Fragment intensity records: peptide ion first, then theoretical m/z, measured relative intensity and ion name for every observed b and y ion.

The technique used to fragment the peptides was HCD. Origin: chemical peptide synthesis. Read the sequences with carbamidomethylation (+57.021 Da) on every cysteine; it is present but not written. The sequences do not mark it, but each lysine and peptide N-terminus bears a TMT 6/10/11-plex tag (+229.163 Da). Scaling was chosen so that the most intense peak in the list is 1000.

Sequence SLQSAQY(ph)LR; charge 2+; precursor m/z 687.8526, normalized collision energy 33
(175.119,1000) <y1>
(288.203,110) <y2>
(317.202,570) <b1>
(430.286,400) <b2>
(531.233,80) <y3>
(558.345,440) <b3>
(645.377,240) <b4>
(659.291,80) <y4>
(716.414,240) <b5>
(730.328,140) <y5>
(817.360,200) <y6>
(844.473,240) <b6>
(1058.503,130) <y8>
(1087.502,130) <b7>
(1200.586,140) <b8>

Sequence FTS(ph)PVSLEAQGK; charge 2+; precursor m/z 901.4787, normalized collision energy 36
(376.276,900) <y1>
(377.239,980) <b1>
(433.297,1000) <y2>
(478.286,450) <b2>
(561.356,440) <y3>
(632.393,700) <y4>
(761.435,390) <y5>
(874.520,160) <y6>
(961.552,350) <y7>
(1060.620,60) <y8>
(1157.673,300) <y9>

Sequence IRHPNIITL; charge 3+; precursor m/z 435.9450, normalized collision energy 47
(132.102,300) <y1>
(233.150,130) <y2>
(250.181,70) <b2^2+>
(318.711,150) <b3^2+>
(343.254,80) <b1>
(367.237,110) <b4^2+>
(424.259,1000) <b5^2+>
(480.801,40) <b6^2+>
(499.355,220) <b2>
(636.414,50) <b3>
(847.510,100) <b5>